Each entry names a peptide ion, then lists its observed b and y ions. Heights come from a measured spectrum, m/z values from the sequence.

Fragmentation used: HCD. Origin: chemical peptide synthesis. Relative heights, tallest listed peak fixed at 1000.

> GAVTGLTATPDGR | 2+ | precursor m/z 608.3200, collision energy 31
129.0659,30 = b2
175.1190,20 = y1
228.1343,210 = b3
232.1404,320 = y2
329.1819,190 = b4
347.1674,10 = y3
386.2034,80 = b5
444.2201,300 = y4
494.7565,20 = y10(2+)
499.2875,90 = b6
545.2678,340 = y5
600.3351,40 = b7
616.3049,520 = y6
671.3723,10 = b8
717.3526,1000 = y7
772.4199,10 = b9
830.4366,240 = y8
887.4581,650 = y9
988.5058,450 = y10
1087.5742,10 = y11

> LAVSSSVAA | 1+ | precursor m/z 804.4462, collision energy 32
161.0921,123 = y2
185.1284,1000 = b2
260.1605,88 = y3
284.1969,790 = b3
347.1925,70 = y4
371.2289,842 = b4
434.2245,53 = y5
458.2609,298 = b5
545.2930,597 = b6
644.3614,193 = b7
715.3985,70 = b8

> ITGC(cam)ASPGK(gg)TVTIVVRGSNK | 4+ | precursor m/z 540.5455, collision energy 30
131.0815,30 = y2(2+)
147.1128,110 = y1
215.1390,240 = b2
261.1557,60 = y2
272.1605,30 = b3
405.2092,40 = y4
436.7693,50 = y8(2+)
487.2931,180 = y9(2+)
523.9739,420 = y14(3+)
536.8273,50 = y10(2+)
552.9846,100 = y15(3+)
561.3104,40 = y5
587.3511,210 = y11(2+)
630.0071,140 = y17(3+)
649.0143,230 = y18(3+)
682.6968,290 = y19(3+)
708.4201,40 = y12(2+)
736.9308,120 = y13(2+)
759.4471,160 = y7
785.4572,1000 = y14(2+)
828.9732,390 = y15(2+)
864.4918,340 = y16(2+)
872.5312,80 = y8
973.5789,150 = y9
1173.6949,30 = y11

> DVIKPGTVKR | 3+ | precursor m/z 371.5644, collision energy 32
175.1190,130 = y1
215.1026,50 = b2
252.1686,10 = y4(2+)
303.2139,60 = y2
329.2057,300 = y6(2+)
393.2532,120 = y7(2+)
402.2823,40 = y3
449.7953,20 = y8(2+)
503.3300,40 = y4
560.3515,150 = y5
657.4042,1000 = y6
785.4992,20 = y7

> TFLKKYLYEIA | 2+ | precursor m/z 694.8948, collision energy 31
203.1390,430 = y2
249.1234,1000 = b2
332.1816,50 = y3
362.2074,140 = b3
490.3024,50 = b4
495.2449,40 = y4
529.3077,50 = b8(2+)
570.8368,70 = y9(2+)
593.8290,330 = b9(2+)
618.3973,80 = b5
644.3710,50 = y10(2+)
650.3710,170 = b10(2+)
781.4607,110 = b6
894.5447,190 = b7
1027.5823,60 = y8
1057.6080,130 = b8
1140.6664,100 = y9
1186.6506,330 = b9

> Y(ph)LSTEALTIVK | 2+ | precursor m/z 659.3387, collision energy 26
147.1128,80 = y1
246.1812,90 = y2
357.1210,350 = b2
359.2653,70 = y3
444.1530,140 = b3
460.3130,140 = y4
481.2819,20 = y9(2+)
537.8239,10 = y10(2+)
545.2007,10 = b4
573.3970,80 = y5
644.4341,230 = y6
674.2433,20 = b5
745.2804,30 = b6
773.4767,210 = y7
858.3645,20 = b7
874.5244,300 = y8
959.4122,10 = b8
961.5565,1000 = y9
1074.6405,20 = y10
1171.5646,10 = b10

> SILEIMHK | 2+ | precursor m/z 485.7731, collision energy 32
147.1128,50 = y1
201.1234,390 = b2
284.1717,290 = y2
314.2074,50 = b3
385.7151,140 = y6(2+)
415.2122,170 = y3
442.2571,30 = y7(2+)
443.2500,40 = b4
528.2963,250 = y4
657.3389,390 = y5
770.4229,1000 = y6

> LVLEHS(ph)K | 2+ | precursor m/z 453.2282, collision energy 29
147.1128,630 = y1
213.1598,950 = b2
396.6862,100 = y6(2+)
451.1701,140 = y3
693.2968,1000 = y5
792.3652,220 = y6

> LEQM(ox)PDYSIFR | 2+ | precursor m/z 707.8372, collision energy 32
175.1190,70 = y1
243.1339,150 = b2
322.1874,70 = y2
371.1925,280 = b3
435.2714,30 = y3
449.2269,130 = y7(2+)
518.2279,60 = b4
522.3035,110 = y4
522.7446,30 = y8(2+)
586.7739,10 = y9(2+)
685.3668,300 = y5
800.3937,60 = y6
897.4465,1000 = y7
1044.4819,100 = y8
1172.5405,40 = y9